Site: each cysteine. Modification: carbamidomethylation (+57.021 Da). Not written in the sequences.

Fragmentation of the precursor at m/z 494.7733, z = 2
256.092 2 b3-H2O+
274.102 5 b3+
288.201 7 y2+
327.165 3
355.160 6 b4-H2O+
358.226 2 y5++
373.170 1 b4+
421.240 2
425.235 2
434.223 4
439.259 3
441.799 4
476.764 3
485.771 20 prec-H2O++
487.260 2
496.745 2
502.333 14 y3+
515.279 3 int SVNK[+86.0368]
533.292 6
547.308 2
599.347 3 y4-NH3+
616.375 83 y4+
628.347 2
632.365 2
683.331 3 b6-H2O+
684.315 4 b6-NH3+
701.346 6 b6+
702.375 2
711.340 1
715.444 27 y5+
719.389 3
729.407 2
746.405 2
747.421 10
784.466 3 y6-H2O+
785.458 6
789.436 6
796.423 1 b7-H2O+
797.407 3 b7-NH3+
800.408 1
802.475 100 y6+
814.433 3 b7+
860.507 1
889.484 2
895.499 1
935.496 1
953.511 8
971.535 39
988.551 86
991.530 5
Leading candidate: GESVNK[+86.0368]LR
Probability: 90%
Alternative assignments: none close
Modifications: hydroxyisobutyrylation on K6 | Formula: C41H73N13O15 | Theoretical neutral mass: 987.5349 Da | Error: -2.9 ppm | Intensity explained: 58% | Bonds covered: 6 of 7 | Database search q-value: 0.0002 | Observed mass: 987.532 Da | Order not fixed by the main ion series: G1-E2

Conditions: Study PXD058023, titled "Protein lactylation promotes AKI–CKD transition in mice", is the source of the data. The sample was taken from Mus musculus. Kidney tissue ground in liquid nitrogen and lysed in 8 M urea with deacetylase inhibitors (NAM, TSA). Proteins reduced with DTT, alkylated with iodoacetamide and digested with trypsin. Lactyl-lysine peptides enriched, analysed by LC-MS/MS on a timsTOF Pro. Sample details: material: kidney. Peptides were generated by digestion with trypsin. The experiment used timsTOF Pro as its mass spectrometer. Where isotope peaks gave a fragment's charge, it was converted to its singly charged m/z.